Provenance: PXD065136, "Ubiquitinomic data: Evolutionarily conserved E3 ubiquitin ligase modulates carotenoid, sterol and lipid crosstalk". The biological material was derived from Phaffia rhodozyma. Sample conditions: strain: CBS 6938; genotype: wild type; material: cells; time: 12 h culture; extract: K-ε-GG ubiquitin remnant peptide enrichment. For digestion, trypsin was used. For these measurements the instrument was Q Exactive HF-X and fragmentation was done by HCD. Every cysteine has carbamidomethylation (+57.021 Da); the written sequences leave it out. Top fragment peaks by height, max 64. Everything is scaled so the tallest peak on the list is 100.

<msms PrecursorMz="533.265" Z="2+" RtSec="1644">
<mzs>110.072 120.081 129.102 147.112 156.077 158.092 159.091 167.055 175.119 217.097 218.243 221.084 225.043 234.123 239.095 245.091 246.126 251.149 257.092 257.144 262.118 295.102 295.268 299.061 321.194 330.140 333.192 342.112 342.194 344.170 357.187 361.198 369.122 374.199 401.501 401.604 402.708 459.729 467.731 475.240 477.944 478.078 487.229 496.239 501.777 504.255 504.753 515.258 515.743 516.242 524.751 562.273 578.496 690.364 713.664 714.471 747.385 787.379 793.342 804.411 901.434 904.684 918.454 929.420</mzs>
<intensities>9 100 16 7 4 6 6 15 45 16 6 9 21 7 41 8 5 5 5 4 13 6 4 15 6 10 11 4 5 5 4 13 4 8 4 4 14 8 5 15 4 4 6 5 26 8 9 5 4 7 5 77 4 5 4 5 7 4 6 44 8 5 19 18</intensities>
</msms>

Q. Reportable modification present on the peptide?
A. Yes, it bears a diglycine remnant of ubiquitin on K3.

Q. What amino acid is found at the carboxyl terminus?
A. It is arginine (R).

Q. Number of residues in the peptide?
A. It contains 7 residues.

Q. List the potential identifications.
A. FNK(gg)SNWR
Chance of being right: 99%

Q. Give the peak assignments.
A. 120.081 -> Imm-F; 158.092 -> y1-NH3; 159.091 -> Imm-W; 175.119 -> y1; 234.123 -> a2; 245.091 -> b2-NH3; 262.118 -> b2; 344.170 -> y2-NH3; 357.187 -> internal NK(gg); 361.198 -> y2; 402.708 -> y5²⁺; 459.729 -> y6²⁺; 475.240 -> y3; 487.229 -> b3-NH3; 504.255 -> b3; 524.751 -> parent-NH3²⁺; 562.273 -> y4; 787.379 -> y5-NH3; 804.411 -> y5; 901.434 -> y6-NH3; 918.454 -> y6